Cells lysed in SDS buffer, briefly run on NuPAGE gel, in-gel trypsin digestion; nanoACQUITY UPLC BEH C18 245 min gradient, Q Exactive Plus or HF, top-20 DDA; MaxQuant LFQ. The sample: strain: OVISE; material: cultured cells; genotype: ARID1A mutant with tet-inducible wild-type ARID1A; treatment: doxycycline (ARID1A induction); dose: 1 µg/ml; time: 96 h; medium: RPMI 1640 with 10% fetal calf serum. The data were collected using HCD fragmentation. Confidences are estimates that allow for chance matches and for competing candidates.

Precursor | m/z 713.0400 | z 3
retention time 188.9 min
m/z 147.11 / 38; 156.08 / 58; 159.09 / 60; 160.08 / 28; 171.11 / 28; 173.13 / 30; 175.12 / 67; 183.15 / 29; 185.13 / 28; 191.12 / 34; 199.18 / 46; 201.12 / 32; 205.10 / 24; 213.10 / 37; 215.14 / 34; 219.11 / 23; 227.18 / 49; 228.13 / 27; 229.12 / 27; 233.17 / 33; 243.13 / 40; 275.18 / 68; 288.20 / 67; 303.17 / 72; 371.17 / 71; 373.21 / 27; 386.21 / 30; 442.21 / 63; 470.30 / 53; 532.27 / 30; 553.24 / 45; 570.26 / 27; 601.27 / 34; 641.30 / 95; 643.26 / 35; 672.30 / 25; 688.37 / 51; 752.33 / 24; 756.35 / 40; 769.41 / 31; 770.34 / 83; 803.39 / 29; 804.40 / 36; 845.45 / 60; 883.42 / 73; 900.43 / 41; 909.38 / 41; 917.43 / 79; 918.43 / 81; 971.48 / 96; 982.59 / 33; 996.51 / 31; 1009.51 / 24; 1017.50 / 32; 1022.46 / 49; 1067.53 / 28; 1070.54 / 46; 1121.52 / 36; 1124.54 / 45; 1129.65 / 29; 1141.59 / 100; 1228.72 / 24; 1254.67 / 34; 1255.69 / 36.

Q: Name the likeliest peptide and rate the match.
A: KDLLPSDMAVALLEAQAGTGH
How sure: 99%
Other candidates: none in contention

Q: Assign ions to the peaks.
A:
ion	m/z
b(11)	1141.59
b(9)	971.48
y(7)	641.30
y(8)	770.34
y(9)	883.42
y(4)	371.17
b(5)-H2O 2+	275.18
y(5)	442.21
y(1)	156.08
b(4)	470.30
b(10)	1070.54
y(6)-NH3	553.24
b(11)-NH3	1124.54
y(2)	213.10
b(12)	1254.67
int PSDMAV	601.27
b(7)	769.41
y(10)	996.51
y(11)	1067.53
y(6)	570.26
y(8)-H2O	752.33

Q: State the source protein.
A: Plectin (PLEC, Q15149), residues 3183 to 3203.

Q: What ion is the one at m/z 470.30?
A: The identity of the m/z 470.30 peak is b(4): the first 4 residues (KDLL), charge 1+.

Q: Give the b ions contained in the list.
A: b4, b7, b9, b10, b11 and b12.

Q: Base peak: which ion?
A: The peak at m/z 1141.59 is the ion b(11), which here means the first 11 residues (KDLLPSDMAVA), charge 1+.